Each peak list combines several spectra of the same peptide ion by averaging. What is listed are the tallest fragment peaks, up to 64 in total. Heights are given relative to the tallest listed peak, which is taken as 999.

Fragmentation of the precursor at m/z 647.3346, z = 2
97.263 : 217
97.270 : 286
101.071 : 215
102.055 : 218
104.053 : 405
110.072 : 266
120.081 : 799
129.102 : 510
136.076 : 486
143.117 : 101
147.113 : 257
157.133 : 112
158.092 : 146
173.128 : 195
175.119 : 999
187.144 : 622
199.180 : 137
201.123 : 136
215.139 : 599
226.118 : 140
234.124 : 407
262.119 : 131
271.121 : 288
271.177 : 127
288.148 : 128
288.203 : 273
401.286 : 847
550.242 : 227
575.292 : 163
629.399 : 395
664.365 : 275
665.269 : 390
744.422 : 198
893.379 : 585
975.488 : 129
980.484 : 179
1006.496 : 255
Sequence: MRFDDIDLLR
Probability: 99%
Alternatives: none close
Modifications: none
Calculated monoisotopic mass: 1292.6547 Da
Share of listed intensity explained: 49%
Cleavages seen: 6 of 9
Stretches of unproven order: M1-R2, F3-D4, I6-D7
Fragment matches: 175.12 y1 | 288.20 y2 | 401.29 y3 | 629.40 y5 | 744.42 y6 | 288.15 b2 | 550.24 b4 | 665.27 b5 | 893.38 b7 | 158.09 y1-17 | 271.18 y2-17 | 271.12 b2-17 | 104.05 immonium M | 120.08 immonium F

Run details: The analysed material came from Escherichia coli. The fragmentation method was HCD.